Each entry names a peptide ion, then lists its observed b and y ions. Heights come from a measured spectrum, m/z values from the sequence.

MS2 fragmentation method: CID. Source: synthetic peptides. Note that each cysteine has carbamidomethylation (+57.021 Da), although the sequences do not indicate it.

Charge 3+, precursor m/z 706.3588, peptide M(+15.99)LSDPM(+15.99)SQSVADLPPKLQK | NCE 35
261.13 100 b2
348.16 30 b3
355.73 40 y6++
388.26 20 y3
412.27 50 y7++
463.19 90 b4
469.79 10 y8++
505.31 30 y9++
560.24 20 b5
598.36 50 y11++
613.40 40 y5
662.39 50 y12++
710.46 50 y6
779.42 30 y14++
794.31 10 b7
823.54 60 y7
827.95 609 y15++
865.41 20 b16++
885.46 310 y16++
922.36 30 b8
928.97 999 y17++
938.57 70 y8
985.98 70 b18++
1009.60 30 y9

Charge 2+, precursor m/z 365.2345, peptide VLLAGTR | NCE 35
213.16 480 b2
259.16 50 y5++
326.24 140 b3
333.19 170 y3
397.28 100 b4
404.23 230 y4
517.31 999 y5
630.39 20 y6

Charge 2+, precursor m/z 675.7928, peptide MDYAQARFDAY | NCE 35
247.07 100 b2
253.12 140 y2
368.15 20 y3
410.14 250 b3
435.71 30 y7++
471.23 20 y8++
481.18 160 b4
492.22 30 b8++
515.21 140 y4
549.74 260 b9++
552.76 240 y9++
585.26 999 b10++
609.23 200 b5
610.27 70 y10++
671.31 40 y5
742.35 480 y6
836.37 320 b7
870.41 410 y7
941.45 240 y8
983.44 130 b8
1098.47 290 b9
1104.51 150 y9
1169.50 230 b10
1219.54 50 y10